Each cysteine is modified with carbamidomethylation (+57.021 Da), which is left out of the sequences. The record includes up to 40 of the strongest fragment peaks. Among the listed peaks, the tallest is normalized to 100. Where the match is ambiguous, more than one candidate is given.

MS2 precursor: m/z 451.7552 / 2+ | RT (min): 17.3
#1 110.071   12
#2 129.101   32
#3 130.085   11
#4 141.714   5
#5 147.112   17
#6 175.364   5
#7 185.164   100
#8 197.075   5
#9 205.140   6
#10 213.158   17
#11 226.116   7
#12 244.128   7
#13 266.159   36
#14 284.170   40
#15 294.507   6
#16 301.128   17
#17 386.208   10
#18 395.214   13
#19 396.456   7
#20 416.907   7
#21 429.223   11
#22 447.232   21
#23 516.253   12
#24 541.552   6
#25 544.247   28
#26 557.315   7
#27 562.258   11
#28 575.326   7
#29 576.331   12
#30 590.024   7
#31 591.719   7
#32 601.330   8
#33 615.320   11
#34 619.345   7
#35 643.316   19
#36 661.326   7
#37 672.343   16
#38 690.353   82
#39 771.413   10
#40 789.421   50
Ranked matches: {"IVDKYHK": "99%"}
Modified residues: none
Elemental formula: C42H67N11O11
Calculated monoisotopic mass: 901.5022 Da
Precursor error: -7.0 ppm
Share of listed intensity explained: 80%
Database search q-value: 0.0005
From protein: beta-N-acetylhexosaminidase (Fjoh_4808, A5FAG5)
Residues: 362-368
Measured neutral mass: 901.496 Da
Order taken from the database: none
Assignments: 147.112 -> y1; 284.170 -> y2; 447.232 -> y3; 575.326 -> y4; 690.353 -> y5; 789.421 -> y6; 395.214 -> y6^2; 213.158 -> b2; 619.345 -> b5; 129.101 -> y1-H2O; 130.085 -> y1-NH3; 266.159 -> y2-H2O; 429.223 -> y3-H2O; 557.315 -> y4-H2O; 672.343 -> y5-H2O; 771.413 -> y6-H2O; 386.208 -> y6-H2O^2; 601.330 -> b5-H2O; 185.164 -> a2; 244.128 -> internal DK; 301.128 -> internal YH; 544.247 -> internal DKYH; 110.071 -> immonium H

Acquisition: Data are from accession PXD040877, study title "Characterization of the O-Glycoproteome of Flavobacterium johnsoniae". Sample organism: Flavobacterium johnsoniae UW101. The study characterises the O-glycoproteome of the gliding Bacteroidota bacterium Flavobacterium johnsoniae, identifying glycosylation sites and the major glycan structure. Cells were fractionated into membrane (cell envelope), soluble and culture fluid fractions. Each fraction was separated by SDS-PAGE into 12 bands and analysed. The sample: strain: UW101; material: soluble fraction; extract: SDS-PAGE gel bands, trypsin digest. Digestion of the proteins employed trypsin. The measurements were made on Orbitrap Fusion Lumos.